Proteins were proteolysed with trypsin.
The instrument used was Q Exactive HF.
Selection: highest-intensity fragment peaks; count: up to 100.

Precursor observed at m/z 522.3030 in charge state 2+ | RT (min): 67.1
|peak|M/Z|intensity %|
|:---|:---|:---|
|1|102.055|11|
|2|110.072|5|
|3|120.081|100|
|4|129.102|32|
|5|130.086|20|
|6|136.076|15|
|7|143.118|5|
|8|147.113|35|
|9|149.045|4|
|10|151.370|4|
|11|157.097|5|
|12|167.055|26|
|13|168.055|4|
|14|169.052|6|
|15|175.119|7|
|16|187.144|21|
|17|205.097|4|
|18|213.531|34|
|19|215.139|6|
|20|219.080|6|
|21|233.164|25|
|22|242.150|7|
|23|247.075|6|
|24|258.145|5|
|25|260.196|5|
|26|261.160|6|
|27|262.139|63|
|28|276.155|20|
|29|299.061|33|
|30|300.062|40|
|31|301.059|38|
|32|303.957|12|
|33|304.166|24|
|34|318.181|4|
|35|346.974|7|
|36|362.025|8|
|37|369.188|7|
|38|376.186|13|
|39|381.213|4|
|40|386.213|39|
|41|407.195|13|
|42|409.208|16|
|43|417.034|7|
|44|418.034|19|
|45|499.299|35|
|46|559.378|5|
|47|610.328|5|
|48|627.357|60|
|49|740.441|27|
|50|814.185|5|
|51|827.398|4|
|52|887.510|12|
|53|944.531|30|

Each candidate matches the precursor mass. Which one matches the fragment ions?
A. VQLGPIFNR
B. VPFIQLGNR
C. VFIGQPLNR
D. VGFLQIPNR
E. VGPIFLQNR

Answer: D

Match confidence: 0.99
Assignments:
120.081,immonium F
129.102,a2
157.097,b2
175.119,y1
205.097,int(GF)
233.164,int(FL-CO)
242.150,int(LQ)
261.160,int(FL)
304.166,b3
318.181,int(GFL)
369.188,y3-NH3
386.213,y3
499.299,y4
610.328,y5-NH3
627.357,y5
740.441,y6
887.510,y7
944.531,y8